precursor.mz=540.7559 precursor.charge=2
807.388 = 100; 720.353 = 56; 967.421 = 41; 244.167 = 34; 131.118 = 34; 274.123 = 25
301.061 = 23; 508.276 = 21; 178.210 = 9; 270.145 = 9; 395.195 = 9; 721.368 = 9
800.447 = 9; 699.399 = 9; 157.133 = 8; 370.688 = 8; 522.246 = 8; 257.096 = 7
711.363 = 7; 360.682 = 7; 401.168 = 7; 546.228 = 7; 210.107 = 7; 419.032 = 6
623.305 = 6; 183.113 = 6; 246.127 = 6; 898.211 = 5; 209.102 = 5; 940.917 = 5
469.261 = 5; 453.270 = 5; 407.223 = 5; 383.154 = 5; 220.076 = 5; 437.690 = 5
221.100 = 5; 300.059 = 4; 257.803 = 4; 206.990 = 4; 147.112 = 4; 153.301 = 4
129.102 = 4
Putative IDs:
* LC(cam)SPDTYPK, probability 99%
Mods: carbamidomethylation on C2; Formula: C47H73N11O16S; Matched intensity: 59%; Bond coverage: 8 of 8; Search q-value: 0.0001; Source protein: NFX1-type zinc finger-containing protein 1-like (LOC113498514, A0A7E5W1E6); Organism: Trichoplusia ni; Precursor neutral mass: 1079.497 Da; Residues whose order the peaks leave open: none
Ion assignments:
807.388,y7
720.353,y6
967.421,y8
244.167,y2
274.123,b2
508.276,y4
395.195,y7-H2O++
360.682,y6++
401.168,int. SPDT
623.305,y5
246.127,a2
407.223,y3
147.112,y1
129.102,y1-H2O

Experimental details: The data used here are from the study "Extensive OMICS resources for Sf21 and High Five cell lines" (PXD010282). Organisms in this study: Spodoptera frugiperda and Trichoplusia ni. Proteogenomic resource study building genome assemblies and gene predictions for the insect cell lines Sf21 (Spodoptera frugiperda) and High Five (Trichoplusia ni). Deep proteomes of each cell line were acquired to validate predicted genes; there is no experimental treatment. Conditions of this sample: strain: High Five; material: cells; extract: tryptic peptides, high pH reversed-phase prefractionated; method: MaxQuant Andromeda peak list, HCD FTMS. Proteolysis was carried out with trypsin. Fragments with a clear isotope pattern were recalculated as singly charged ions.